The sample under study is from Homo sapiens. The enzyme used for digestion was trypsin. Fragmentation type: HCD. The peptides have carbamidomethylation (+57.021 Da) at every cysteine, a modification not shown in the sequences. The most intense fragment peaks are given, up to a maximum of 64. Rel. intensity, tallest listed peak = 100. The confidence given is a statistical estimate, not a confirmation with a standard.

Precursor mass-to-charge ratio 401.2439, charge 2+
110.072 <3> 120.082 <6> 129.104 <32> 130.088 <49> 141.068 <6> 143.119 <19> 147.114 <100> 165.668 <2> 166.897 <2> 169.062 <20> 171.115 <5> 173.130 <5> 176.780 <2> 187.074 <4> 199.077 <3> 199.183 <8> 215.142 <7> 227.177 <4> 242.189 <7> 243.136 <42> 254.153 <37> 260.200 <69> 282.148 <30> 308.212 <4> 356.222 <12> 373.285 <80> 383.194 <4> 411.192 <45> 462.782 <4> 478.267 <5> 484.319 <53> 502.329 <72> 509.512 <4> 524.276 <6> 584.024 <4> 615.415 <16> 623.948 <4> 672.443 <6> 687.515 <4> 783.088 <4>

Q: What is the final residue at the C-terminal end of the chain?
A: The residue is lysine (K).

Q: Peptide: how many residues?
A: It has 7 residues.

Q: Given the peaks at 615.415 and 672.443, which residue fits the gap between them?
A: The gap is 57.028, which matches glycine (G), residue mass 57.021.

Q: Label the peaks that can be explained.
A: 147.114 y1 +K; 260.200 y2 +L; 373.285 y3 +L; 502.329 y4 +E; 615.415 y5 +L; 308.212 y5++; 672.443 y6 +G; 187.074 b2 +EG; 129.104 y1-H2O; 130.088 y1-NH3; 242.189 y2-H2O; 484.319 y4-H2O; 169.062 b2-H2O; 282.148 b3-H2O; 411.192 b4-H2O; 524.276 b5-H2O; 143.119 internal-GL-CO; 171.115 internal-GL; 199.183 internal-LL-CO; 215.142 internal-LE-CO; 227.177 internal-LL; 243.136 internal-LE; 356.222 internal-LEL

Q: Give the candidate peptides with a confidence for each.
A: EGLELLK [fairly high]

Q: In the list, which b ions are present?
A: b2.

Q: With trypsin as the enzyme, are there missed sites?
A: Zero missed sites.

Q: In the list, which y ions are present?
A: y1, y2, y3, y4, y5 and y6.